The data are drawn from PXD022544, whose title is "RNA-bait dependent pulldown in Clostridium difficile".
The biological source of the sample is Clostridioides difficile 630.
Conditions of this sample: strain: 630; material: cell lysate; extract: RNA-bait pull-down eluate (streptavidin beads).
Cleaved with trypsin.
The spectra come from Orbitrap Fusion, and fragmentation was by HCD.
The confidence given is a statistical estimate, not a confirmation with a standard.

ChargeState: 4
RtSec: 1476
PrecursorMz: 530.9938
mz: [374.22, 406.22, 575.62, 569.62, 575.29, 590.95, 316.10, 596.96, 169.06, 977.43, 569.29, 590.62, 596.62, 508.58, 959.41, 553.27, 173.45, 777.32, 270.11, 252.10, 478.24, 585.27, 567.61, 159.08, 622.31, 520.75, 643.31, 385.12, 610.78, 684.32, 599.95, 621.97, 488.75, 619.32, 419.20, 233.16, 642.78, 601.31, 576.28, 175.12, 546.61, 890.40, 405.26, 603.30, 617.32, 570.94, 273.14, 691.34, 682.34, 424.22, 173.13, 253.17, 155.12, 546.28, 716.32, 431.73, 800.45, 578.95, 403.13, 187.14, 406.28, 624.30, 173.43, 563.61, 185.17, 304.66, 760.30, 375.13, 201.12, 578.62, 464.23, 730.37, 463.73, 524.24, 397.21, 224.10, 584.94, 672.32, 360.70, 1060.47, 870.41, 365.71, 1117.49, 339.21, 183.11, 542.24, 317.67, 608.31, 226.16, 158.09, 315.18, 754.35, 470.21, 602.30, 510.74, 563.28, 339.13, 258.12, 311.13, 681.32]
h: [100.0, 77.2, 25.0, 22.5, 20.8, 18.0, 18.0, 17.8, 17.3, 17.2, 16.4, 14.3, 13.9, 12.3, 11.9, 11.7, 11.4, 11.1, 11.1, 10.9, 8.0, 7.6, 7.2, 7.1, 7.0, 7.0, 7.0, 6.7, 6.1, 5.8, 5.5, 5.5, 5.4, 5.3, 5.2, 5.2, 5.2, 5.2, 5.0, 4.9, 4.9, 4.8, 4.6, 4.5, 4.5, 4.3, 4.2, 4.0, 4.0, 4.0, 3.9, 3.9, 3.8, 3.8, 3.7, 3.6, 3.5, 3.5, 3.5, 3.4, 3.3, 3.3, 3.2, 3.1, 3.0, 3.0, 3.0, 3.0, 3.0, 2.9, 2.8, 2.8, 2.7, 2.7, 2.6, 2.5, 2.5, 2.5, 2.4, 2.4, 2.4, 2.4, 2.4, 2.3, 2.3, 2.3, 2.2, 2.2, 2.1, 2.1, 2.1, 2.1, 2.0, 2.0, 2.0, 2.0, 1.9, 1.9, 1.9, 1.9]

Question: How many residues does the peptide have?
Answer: It contains 17 residues.

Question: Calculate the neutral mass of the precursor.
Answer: In daltons, 2119.946, from (m/z − 1.00728) × 4.

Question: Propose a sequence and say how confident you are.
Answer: EGM[+15.9949]SIRFDENDIRYM[+15.9949]GR (firm, 99%)

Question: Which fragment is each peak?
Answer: {"158.09": "y1-NH3", "159.08": "a2", "169.06": "b2-H2O", "175.12": "y1", "270.11": "b3-CH4SO", "315.18": "y3-CH4SO", "316.10": "b3-H2O", "374.22": "y6-CH4SO 2+", "403.13": "b4-H2O", "406.22": "y6 2+", "419.20": "internal-RFD", "431.73": "y7-CH4SO 2+", "463.73": "y7 2+", "464.23": "y7 2+ iso1", "478.24": "y4-CH4SO", "488.75": "y8-CH4SO 2+", "520.75": "y8 2+", "542.24": "y4", "553.27": "y9-CH4SO 2+", "567.61": "y13 3+", "585.27": "y9 2+", "596.62": "y14 3+", "596.96": "y14 3+ iso1", "610.78": "y10-CH4SO 2+", "642.78": "y10 2+", "672.32": "b6-H2O", "681.32": "y5-NH3", "684.32": "y11-CH4SO 2+", "716.32": "y11 2+"}

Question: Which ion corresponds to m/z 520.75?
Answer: mz=520.75; ion=y8 2+; description=the last 8 residues (NDIRYMGR), charge 2+

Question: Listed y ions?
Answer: y1, y4, y6, y7, y8, y9, y10, y11, y13 and y14.